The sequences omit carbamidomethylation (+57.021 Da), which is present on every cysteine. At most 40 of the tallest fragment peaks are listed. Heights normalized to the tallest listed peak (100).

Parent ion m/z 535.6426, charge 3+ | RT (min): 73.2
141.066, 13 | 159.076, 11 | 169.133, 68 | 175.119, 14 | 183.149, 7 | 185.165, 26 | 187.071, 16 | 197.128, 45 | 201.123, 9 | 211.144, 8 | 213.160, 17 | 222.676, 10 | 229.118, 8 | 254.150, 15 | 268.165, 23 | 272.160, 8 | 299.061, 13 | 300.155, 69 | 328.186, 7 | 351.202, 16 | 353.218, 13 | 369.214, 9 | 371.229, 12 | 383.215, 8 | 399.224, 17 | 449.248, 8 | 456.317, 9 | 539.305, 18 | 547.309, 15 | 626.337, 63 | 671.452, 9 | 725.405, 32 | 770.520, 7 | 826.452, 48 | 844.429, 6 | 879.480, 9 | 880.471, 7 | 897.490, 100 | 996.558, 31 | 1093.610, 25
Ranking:
1. ADLVIPVATVSGVHAR - 0.99
Modifications: none | Matched intensity: 87% | Cleavages seen: 12 of 15 | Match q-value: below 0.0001 | Protein: FHA domain-containing protein At4g14490 family (KK1_034187, A0A151RP70) | Species: Cajanus cajan | Observed mass: 1603.906 Da
Fragment annotation: 159.076 (a2); 169.133 (internal-PV-CO); 175.119 (y1); 183.149 (internal-IP-CO); 185.165 (internal-LV-CO); 187.071 (b2); 197.128 (internal-PV); 201.123 (internal-TV); 211.144 (internal-IP); 213.160 (internal-LV); 229.118 (internal-DL); 268.165 (internal-PVA); 272.160 (a3); 300.155 (b3); 328.186 (internal-DLV); 369.214 (internal-PVAT); 371.229 (a4); 383.215 (y3); 399.224 (b4); 449.248 (y9++); 539.305 (y5); 547.309 (y11++); 626.337 (y6); 725.405 (y7); 826.452 (y8); 879.480 (y9-H2O); 880.471 (y9-NH3); 897.490 (y9); 996.558 (y10); 1093.610 (y11)

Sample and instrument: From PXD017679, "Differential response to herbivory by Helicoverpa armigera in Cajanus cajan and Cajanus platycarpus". This one is from Cajanus cajan. Experimental condition: material: leaf. Proteolysis was carried out with trypsin. Acquired on Q Exactive HF.